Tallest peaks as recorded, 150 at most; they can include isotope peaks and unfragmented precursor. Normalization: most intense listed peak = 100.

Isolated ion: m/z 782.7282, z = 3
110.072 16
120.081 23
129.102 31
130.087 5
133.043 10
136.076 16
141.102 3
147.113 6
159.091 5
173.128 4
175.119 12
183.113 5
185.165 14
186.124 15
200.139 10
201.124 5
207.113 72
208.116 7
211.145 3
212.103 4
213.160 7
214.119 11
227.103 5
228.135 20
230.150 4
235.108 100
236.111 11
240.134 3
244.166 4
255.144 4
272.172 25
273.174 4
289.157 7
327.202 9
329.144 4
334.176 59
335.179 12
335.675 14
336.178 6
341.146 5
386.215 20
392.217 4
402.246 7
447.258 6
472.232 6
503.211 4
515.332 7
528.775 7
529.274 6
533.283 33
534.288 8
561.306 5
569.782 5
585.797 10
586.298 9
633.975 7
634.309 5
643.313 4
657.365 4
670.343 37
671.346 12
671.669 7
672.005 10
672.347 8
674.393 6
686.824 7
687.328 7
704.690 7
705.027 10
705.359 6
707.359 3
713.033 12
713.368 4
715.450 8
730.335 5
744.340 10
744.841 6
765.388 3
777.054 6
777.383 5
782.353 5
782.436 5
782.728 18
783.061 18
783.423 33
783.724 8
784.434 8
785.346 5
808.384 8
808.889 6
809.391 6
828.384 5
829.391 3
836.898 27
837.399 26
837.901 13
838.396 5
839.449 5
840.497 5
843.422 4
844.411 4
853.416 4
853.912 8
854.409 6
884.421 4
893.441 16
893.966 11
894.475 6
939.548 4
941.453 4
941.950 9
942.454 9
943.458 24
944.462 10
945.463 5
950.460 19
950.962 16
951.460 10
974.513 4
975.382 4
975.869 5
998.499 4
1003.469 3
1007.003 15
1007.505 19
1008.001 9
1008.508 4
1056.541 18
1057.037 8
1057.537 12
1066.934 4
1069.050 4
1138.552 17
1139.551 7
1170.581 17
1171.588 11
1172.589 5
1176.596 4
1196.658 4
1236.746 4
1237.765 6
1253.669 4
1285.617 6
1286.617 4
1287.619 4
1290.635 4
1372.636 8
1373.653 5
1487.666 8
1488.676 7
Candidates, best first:
1) SFVLNLGKDSN[+0.9840]NLC[+57.0215]LHFNPR (secure, 99%)
Modifications: deamidation on N11 and carbamidomethylation on C14; Formula: C103H160N30O31S; Precursor mass error: +1.8 ppm; Share of listed intensity explained: 73%; Bonds covered: 18 of 19; Protein match: Galectin-1 (LGALS1, P09382); Position in protein: 30-49; Species: Homo sapiens; Measured neutral mass: 2345.163 Da; Order not shown by the fragments: S1-F2
Ions assigned:
| m/z | ion |
|---|---|
| 175.119 | y1 |
| 272.172 | y2 |
| 386.215 | y3 |
| 533.283 | y4 |
| 670.343 | y5 |
| 335.675 | y5++ |
| 392.217 | y6++ |
| 943.458 | y7 |
| 472.232 | y7++ |
| 1056.541 | y8 |
| 528.775 | y8++ |
| 1170.581 | y9 |
| 585.797 | y9++ |
| 1285.617 | y10 |
| 643.313 | y10++ |
| 1372.636 | y11 |
| 686.824 | y11++ |
| 1487.666 | y12 |
| 744.340 | y12++ |
| 808.384 | y13++ |
| 836.898 | y14++ |
| 893.441 | y15++ |
| 950.460 | y16++ |
| 1007.003 | y17++ |
| 671.669 | y17+++ |
| 704.690 | y18+++ |
| 235.108 | b2 |
| 334.176 | b3 |
| 447.258 | b4 |
| 561.306 | b5 |
| 674.393 | b6 |
| 1176.596 | b11 |
| 1290.635 | b12 |
| 255.144 | y2-NH3 |
| 828.384 | y14-NH3++ |
| 941.453 | y16-H2O++ |
| 941.950 | y16-NH3++ |
| 657.365 | b6-NH3 |
| 207.113 | a2 |
| 777.054 | prec-NH3+++ |
| 782.728 | prec+++ |
| 185.165 | internal-VL-CO |
| 186.124 | internal-GK |
| 200.139 | internal-LN-CO |
| 212.103 | internal-NP |
| 213.160 | internal-VL |
| 228.135 | internal-LN |
| 327.202 | internal-VLN |
| 110.072 | H immonium |
| 120.081 | F immonium |
| 133.043 | C(cam) immonium |
| 208.116 | a2 13C |
| 236.111 | b2 13C |
| 273.174 | y2 13C |
| 335.179 | b3 13C |
| 336.178 | y5++ 13C |
| 529.274 | y8++ 13C |
| 534.288 | y4 13C |
| 586.298 | y9++ 13C |
| 671.346 | y5 13C |
| 672.005 | y17+++ 13C |
| 672.347 | y5 13C2 |
| 687.328 | y11++ 13C |
| 705.027 | y18+++ 13C |
| 705.359 | y18+++ 13C2 |
| 744.841 | y12++ 13C |
| 777.383 | prec-NH3+++ 13C |
| 783.061 | prec+++ 13C |
| 808.889 | y13++ 13C |
| 809.391 | y13++ 13C2 |
| 837.399 | y14++ 13C |
| 837.901 | y14++ 13C2 |
| 838.396 | y14++ 13C3 |
| 942.454 | y16-NH3++ 13C |
| 944.462 | y7 13C |
| 945.463 | y7 13C2 |
| 950.962 | y16++ 13C |
| 951.460 | y16++ 13C2 |
| 1007.505 | y17++ 13C |
| 1008.001 | y17++ 13C2 |
| 1008.508 | y17++ 13C3 |
| 1057.537 | y8 13C |
| 1171.588 | y9 13C |
| 1172.589 | y9 13C2 |
| 1286.617 | y10 13C |
| 1287.619 | y10 13C2 |
| 1488.676 | y12 13C |

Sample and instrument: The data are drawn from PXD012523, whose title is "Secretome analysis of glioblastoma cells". In terms of species, the sample is from Homo sapiens. Conditions of this sample: strain: LN308 glioblastoma cell line; material: conditioned medium (secretome); medium: serum-free DMEM; extract: ethanol-precipitated proteins, tryptic digest. Proteins were digested with trypsin. The spectra come from Q Exactive, and fragmentation was by HCD.